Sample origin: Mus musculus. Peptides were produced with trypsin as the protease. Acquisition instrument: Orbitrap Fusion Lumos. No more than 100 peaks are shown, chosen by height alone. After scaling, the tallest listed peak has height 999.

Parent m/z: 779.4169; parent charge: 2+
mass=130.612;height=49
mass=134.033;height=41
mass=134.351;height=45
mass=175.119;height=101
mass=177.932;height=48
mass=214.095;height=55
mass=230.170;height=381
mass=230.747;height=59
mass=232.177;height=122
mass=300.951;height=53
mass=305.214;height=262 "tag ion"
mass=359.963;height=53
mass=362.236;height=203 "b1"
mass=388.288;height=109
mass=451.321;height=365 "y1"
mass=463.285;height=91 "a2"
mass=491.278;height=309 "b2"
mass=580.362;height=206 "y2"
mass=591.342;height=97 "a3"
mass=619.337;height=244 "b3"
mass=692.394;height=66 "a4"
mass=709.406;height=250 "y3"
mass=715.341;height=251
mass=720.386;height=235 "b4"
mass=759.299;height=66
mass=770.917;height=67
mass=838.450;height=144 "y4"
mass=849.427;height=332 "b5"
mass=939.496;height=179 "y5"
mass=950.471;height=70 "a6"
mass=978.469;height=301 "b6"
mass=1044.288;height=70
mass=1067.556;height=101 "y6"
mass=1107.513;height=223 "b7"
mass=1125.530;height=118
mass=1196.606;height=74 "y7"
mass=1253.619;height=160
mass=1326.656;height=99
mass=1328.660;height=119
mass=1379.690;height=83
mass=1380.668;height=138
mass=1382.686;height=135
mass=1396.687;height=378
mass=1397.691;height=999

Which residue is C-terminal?
K (lysine).

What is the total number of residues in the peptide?
A total of 8 residues.

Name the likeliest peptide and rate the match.
[+304.2071]-GEQTEEEK[+304.2071]
ID confidence: 99%

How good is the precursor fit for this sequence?
The calculated m/z equals 779.4162; accordingly, the error equals +0.9 ppm.

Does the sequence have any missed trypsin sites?
Count: 0.

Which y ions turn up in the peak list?
y1, y2, y3, y4, y5, y6 and y7.